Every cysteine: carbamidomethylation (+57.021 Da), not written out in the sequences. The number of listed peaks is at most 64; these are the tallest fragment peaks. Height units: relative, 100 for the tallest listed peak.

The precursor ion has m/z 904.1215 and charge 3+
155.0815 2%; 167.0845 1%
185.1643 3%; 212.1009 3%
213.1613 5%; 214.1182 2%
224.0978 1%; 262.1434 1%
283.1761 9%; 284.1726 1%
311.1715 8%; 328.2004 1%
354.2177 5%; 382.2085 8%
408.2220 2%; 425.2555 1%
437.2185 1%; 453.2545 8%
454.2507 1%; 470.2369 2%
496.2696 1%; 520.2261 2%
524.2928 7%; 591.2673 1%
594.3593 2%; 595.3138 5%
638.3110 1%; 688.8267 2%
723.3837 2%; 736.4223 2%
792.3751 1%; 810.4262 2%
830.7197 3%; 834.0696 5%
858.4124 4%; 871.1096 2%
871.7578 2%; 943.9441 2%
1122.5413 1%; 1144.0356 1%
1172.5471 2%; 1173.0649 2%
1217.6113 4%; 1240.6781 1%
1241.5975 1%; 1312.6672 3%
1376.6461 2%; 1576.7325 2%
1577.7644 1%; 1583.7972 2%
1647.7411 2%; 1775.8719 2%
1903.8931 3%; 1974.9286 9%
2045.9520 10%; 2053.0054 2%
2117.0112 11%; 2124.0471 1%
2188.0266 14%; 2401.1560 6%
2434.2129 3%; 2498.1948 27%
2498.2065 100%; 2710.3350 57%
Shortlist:
* VIPGGVAAAAQQAAETNM(+15.99)RPGLAEEDK | confident
Error: +1.3 ppm
Matched intensity: 51%
Backbone bonds with an ion: 17 of 26
Precursor neutral mass: 2709.343 Da
Annotation:
parent: 2710.34
y25: 2498.19
y21: 2188.03
y20: 2117.01
y19: 2045.95
y18: 1974.93
PGGVA internal: 382.21
PGGV internal: 311.17
y24: 2401.16
b2: 213.16
y8: 858.41
a2: 185.16
y17: 1903.89
PGG internal: 212.10
y4: 520.23
y23^2: 1172.55
b7: 594.36
y14: 1576.73
y20-64: 2053.01
y12: 1376.65
y15: 1647.74
GGV internal: 214.12
y12^2: 688.83
b9: 736.42
y17-17^2: 943.94
y2: 262.14
y5: 591.27
y11^2: 638.31
y22^2: 1144.04

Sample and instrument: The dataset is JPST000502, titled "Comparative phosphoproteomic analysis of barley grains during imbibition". The study asks how after-ripening, which reduces grain dormancy, changes phosphosignaling in barley embryos during water imbibition. Freshly harvested and after-ripened half-grains were imbibed for 0, 1, 3 and 10 h, and the phosphoproteomes of the dissected embryos were compared. Sample conditions: organism: Hordeum vulgare; strain: Golden Promise; material: embryo; extract: phosphopeptide enrichment (HAMMOC, titania). Protease: trypsin. MS instrument: TripleTOF 5600.